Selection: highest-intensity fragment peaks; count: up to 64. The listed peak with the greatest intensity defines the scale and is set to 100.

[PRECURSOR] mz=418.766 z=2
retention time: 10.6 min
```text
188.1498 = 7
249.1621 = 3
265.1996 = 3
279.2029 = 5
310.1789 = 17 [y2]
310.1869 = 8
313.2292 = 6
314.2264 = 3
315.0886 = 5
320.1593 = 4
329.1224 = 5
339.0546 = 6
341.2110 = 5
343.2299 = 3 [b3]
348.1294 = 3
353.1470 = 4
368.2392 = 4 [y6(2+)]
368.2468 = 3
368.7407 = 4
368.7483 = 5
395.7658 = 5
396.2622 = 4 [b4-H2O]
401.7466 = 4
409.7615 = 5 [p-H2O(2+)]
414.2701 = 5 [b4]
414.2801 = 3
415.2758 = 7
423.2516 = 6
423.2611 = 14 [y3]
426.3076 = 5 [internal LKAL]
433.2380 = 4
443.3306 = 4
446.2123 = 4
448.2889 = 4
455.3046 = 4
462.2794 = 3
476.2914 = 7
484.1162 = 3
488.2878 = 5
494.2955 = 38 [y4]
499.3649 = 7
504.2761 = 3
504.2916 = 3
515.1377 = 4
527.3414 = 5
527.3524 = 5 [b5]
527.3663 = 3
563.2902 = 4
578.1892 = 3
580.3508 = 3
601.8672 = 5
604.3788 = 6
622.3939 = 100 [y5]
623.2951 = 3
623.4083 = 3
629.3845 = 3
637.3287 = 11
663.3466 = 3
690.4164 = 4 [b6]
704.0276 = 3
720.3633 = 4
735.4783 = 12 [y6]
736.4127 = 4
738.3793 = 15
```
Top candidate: TLKALYK
ID confidence: 0.90
Mods: none; Molecular formula: C40H69N9O10; Calculated monoisotopic mass: 835.5167 Da; Explained intensity: 48%; Cleavages seen: 6 of 6; Residues whose order the peaks leave open: none

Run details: Sample source (organism): Mus musculus. Sample conditions: material: liver; extract: endogenous peptide extract. These are peptides measured without any protease digest. Data were collected on timsTOF HT.